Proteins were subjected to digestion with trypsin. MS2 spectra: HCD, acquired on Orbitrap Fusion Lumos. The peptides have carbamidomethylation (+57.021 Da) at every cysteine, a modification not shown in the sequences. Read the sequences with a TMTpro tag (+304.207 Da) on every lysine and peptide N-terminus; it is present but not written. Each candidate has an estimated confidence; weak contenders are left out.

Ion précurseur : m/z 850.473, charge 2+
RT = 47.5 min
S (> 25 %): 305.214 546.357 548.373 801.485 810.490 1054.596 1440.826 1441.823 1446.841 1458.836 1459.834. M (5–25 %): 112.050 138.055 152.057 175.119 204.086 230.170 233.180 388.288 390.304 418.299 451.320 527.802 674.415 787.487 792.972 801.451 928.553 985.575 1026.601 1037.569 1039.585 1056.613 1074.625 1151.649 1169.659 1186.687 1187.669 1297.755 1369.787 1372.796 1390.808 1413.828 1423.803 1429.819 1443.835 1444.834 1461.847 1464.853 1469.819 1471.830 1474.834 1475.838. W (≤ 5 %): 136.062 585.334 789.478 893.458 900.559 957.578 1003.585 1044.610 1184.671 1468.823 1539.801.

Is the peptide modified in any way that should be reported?
Yes, specifically phosphorylation on S7.

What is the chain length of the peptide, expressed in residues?
9 amino acid residues.

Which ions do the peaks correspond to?
y1 +K (451.320), y2 +P (548.373), b1 +L (418.299), b2 +Q (546.357), b5 +PER (928.553), b6 +G (985.575), y4-H3PO4 (674.415), y7-H3PO4 (1056.613), y8-H3PO4 (1184.671), b7-H3PO4 (1054.596), b7-H3PO4++ (527.802), b8-H3PO4 (1151.649), a1 (390.304), a5 (900.559), a6 (957.578), precursor-H3PO4++ (801.485), cleaved tag (305.214)

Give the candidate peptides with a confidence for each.
LQPERGS(+79.97)PK, 99%

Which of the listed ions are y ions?
y1 and y2.

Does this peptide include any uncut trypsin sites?
1, namely after R5.